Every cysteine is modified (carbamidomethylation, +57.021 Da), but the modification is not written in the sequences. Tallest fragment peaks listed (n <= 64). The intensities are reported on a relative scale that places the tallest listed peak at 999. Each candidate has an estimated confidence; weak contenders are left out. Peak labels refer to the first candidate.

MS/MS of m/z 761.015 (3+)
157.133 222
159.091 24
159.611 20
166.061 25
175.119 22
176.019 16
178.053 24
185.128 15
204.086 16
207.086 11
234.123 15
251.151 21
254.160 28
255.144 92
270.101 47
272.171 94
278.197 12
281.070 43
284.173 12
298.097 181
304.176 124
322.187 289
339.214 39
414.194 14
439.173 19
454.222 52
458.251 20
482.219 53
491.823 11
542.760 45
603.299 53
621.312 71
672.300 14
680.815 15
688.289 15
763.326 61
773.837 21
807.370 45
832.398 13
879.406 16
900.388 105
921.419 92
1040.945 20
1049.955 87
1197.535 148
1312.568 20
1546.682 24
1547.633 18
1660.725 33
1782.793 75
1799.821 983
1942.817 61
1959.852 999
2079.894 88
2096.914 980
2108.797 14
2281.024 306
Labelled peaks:
| m/z | ion |
|---|---|
| 157.133 | a2 |
| 159.091 | imm(W) |
| 175.119 | y1 |
| 185.128 | b2 |
| 251.151 | internal IH |
| 254.160 | y2-H2O |
| 255.144 | y2-NH3 |
| 270.101 | internal HC-CO |
| 272.171 | y2 |
| 298.097 | internal HC |
| 304.176 | b3-H2O |
| 322.187 | b3 |
| 414.194 | internal CPR |
| 454.222 | a4 |
| 458.251 | y3 |
| 482.219 | b4 |
| 542.760 | b9^2+ |
| 603.299 | y4-H2O |
| 621.312 | y4 |
| 672.300 | b11-NH3^2+ |
| 680.815 | b11^2+ |
| 773.837 | y12^2+ |
| 807.370 | y6 |
| 921.419 | y7 |
| 1197.535 | y9 |
| 1312.568 | y10 |
| 1546.682 | y12 |
| 1660.725 | b14 |
| 1782.793 | y14-NH3 |
| 1799.821 | y14 |
| 1942.817 | y15-NH3 |
| 1959.852 | y15 |
| 2079.894 | y16-NH3 |
| 2096.914 | y16 |
| 2281.024 | precursor |
Best match: AIHCPRPHDFENGEYWPR, probability 99%
Modified residues: only the fixed ones
Molecular formula: C102H141N31O28S
Share of listed intensity explained: 90%
Cleavages seen: 12 of 17
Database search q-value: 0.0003
Protein match: Complement factor B (CFB, P00751)
Residues: 100-117
Organism: Homo sapiens
Stretches of unproven order: A1-I2, P5-R6, P7-H8, F10-E11, G13-E14

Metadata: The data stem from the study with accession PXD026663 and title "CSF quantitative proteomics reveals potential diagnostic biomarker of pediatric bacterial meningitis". Sample species: Homo sapiens. Enzyme: trypsin. Instrument used: Q Exactive. Note that fragments of known charge are reported as if singly charged.